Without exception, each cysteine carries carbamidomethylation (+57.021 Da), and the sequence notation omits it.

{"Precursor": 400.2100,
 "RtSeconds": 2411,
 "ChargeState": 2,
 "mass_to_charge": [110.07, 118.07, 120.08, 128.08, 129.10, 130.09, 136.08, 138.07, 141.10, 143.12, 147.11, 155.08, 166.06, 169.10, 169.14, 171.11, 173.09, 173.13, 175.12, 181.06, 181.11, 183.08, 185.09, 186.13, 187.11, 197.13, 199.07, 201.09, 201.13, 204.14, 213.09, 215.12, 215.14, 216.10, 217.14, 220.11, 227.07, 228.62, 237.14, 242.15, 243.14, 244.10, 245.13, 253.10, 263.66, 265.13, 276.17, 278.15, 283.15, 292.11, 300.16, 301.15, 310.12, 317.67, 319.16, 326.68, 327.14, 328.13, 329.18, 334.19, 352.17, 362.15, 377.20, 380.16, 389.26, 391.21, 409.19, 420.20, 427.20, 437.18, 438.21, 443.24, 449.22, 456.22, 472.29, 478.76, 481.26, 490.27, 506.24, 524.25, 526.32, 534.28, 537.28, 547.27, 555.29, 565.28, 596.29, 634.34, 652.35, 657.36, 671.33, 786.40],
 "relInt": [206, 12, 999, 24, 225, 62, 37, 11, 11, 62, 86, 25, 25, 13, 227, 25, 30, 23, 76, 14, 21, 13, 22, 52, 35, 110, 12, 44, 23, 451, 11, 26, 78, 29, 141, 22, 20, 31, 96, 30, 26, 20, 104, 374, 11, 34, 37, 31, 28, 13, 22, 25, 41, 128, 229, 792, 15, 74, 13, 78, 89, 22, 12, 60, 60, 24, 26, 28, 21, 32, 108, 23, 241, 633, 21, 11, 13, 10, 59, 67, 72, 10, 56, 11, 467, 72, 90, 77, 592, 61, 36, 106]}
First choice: FPVHDGK (prob. 0.99)
Modified residues: none
Monoisotopic mass: 798.4024 Da
Cleavages seen: 6 of 6
Organism: Homo sapiens
Precursor neutral mass: 798.405 Da
Annotated peaks: 110.07: H immonium; 120.08: F immonium; 129.10: y(1)-H2O; 130.09: y(1)-NH3; 147.11: y(1); 169.14: internal PV-CO; 186.13: y(2)-H2O; 187.11: y(2)-NH3; 197.13: internal PV; 204.14: y(2); 217.14: a(2); 228.62: y(4)++; 237.14: internal VH; 245.13: b(2); 253.10: internal HD; 278.15: y(5)++; 301.15: y(3)-H2O; 310.12: internal HDG; 317.67: y(6)-H2O++; 319.16: y(3); 326.68: y(6)++; 334.19: internal PVH; 352.17: internal VHD; 391.21: prec-H2O++; 409.19: internal VHDG; 438.21: y(4)-H2O; 449.22: internal PVHD; 456.22: y(4); 481.26: b(4); 506.24: internal PVHDG; 537.28: y(5)-H2O; 555.29: y(5); 596.29: b(5); 634.34: y(6)-H2O; 652.35: y(6)

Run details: Organism(s): Homo sapiens. The experiment used HCD for fragmentation.